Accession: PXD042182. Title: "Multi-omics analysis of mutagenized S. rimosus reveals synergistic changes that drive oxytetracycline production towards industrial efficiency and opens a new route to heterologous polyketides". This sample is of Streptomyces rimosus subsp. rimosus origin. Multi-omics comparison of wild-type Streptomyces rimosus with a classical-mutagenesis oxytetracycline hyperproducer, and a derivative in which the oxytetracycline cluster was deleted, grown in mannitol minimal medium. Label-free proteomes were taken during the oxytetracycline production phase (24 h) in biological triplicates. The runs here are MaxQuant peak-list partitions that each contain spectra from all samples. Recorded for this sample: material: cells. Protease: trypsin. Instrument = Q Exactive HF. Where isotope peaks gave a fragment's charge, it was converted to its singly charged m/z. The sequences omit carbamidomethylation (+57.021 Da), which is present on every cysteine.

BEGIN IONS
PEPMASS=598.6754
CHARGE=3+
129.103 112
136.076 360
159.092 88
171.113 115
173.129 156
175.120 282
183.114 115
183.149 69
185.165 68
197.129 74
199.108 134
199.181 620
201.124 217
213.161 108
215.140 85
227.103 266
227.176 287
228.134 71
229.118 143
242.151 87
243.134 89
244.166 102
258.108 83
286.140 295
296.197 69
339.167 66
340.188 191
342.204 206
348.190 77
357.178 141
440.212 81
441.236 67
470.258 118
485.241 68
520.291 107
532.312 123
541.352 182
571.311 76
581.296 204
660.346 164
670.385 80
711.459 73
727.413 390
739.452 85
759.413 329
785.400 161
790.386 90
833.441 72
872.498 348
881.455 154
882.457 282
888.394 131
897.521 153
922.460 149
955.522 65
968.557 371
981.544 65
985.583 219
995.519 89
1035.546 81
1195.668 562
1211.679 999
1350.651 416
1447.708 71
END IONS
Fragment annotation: 1211.68 is y10, 199.18 is a2, 968.56 is y8-NH3, 872.50 is y7, 759.41 is y6, 286.14 is internal-DLG, 227.18 is b2, 175.12 is y1, 985.58 is y8, 342.20 is b3, 340.19 is internal-PEI, 660.35 is y5, 357.18 is internal-DLGA, 242.15 is internal-LGA
Call: LLDLGAPEIIVNNEKR, high
Precursor error: -0.2 ppm
Protein's organism: Streptomyces rimosus